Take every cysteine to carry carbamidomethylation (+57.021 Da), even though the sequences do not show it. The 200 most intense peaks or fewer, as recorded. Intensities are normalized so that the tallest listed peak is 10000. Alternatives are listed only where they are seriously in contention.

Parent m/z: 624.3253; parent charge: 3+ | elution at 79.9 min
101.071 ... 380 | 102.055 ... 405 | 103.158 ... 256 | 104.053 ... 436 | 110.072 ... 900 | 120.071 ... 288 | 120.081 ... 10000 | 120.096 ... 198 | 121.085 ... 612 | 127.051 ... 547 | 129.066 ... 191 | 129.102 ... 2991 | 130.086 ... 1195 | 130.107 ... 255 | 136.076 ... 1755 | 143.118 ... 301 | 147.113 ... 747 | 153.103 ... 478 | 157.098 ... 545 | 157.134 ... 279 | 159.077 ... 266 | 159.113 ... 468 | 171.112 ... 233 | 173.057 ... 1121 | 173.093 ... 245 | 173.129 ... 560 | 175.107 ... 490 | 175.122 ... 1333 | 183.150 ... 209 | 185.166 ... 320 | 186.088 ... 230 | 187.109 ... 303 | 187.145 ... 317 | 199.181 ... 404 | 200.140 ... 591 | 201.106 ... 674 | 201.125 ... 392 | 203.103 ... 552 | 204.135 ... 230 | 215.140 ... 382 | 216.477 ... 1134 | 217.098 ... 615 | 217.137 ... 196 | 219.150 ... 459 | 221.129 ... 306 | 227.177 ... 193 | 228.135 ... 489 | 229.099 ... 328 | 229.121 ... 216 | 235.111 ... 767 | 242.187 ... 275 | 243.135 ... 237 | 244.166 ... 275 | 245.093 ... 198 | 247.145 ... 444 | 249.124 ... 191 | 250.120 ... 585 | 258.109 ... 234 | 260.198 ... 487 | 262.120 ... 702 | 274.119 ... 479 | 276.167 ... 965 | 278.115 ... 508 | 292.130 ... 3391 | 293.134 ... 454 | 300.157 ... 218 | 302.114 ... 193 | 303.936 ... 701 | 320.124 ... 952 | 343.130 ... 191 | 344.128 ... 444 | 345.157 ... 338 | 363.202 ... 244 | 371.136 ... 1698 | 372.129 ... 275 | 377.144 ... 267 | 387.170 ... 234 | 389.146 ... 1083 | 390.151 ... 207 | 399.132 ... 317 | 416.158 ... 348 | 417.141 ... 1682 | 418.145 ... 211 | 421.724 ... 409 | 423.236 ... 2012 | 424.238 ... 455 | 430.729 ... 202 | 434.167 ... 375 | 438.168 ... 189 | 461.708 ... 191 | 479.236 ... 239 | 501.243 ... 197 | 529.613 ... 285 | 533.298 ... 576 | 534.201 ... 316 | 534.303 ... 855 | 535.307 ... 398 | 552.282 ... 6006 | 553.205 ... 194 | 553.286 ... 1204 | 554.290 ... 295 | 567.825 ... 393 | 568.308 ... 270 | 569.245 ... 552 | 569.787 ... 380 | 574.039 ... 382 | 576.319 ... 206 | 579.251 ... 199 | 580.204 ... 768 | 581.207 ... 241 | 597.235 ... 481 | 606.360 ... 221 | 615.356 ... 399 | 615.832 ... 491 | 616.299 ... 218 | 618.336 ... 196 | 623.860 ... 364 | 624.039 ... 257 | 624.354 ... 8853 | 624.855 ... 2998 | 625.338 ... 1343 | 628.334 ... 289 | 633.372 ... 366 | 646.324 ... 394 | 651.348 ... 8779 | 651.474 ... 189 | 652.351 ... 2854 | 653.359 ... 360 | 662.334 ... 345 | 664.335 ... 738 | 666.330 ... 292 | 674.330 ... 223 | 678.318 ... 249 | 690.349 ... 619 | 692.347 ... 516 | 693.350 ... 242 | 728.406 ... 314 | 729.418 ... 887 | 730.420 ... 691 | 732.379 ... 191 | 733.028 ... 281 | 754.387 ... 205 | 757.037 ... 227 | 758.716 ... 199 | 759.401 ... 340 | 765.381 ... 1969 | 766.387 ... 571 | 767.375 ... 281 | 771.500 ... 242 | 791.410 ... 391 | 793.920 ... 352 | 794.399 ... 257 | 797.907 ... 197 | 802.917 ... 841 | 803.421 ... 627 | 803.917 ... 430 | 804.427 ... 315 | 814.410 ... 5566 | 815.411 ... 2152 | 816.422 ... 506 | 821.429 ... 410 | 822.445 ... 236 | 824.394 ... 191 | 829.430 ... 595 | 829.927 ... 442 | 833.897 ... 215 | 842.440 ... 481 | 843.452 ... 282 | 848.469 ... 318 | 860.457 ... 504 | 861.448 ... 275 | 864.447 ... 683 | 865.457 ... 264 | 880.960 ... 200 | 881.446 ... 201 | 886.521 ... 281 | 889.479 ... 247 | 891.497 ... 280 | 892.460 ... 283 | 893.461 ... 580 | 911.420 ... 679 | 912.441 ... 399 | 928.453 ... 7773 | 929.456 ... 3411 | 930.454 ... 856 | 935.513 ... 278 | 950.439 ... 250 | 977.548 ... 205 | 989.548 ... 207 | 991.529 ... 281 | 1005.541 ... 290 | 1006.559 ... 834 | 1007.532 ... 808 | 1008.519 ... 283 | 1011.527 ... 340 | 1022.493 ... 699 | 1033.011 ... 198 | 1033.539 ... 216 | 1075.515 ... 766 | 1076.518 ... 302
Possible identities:
- KNTNSTLTFVTMSGELK	high
Error: +1.8 ppm | Explained intensity: 17% | Bond coverage: 9 of 16 | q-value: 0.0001 | Species: Mus musculus | Residues the ladder does not order: K1-T6, S13-E15
Assigned peaks: 147.113 y1 +K | 260.198 y2 +L | 533.298 y5 +SGE | 664.335 y6 +M | 765.381 y7 +T | 864.447 y8 +V | 1011.527 y9 +F | 646.324 b6 | 759.401 b7 +L | 860.457 b8 +T | 430.729 b8^2 | 1007.532 b9 +F | 129.102 y1-H2O | 130.086 y1-NH3 | 242.187 y2-H2O | 842.440 b8-H2O | 421.724 b8-H2O^2 | 618.336 precursor-H2O^3 | 102.055 imm E | 104.053 imm M | 120.081 imm F | 121.085 imm F M+1 | 130.107 y1-H2O M+1 | 766.387 y7 M+1 | 865.457 y8 M+1
Further peaks fit a co-eluting peptide: RLEGIDHNPWVEFTR/3 at m/z 623.65, with 175.122 y1 | 276.167 y2 | 423.236 y3 | 552.282 y4 | 651.348 y5 | 821.429 b7

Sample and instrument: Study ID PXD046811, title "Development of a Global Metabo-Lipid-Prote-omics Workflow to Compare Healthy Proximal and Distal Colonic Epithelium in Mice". The origin of the sample is Mus musculus. Recorded for this sample: genotype: wild type; health: healthy. Digestion protease: trypsin. How were the spectra acquired? On Q Exactive HF-X, using HCD.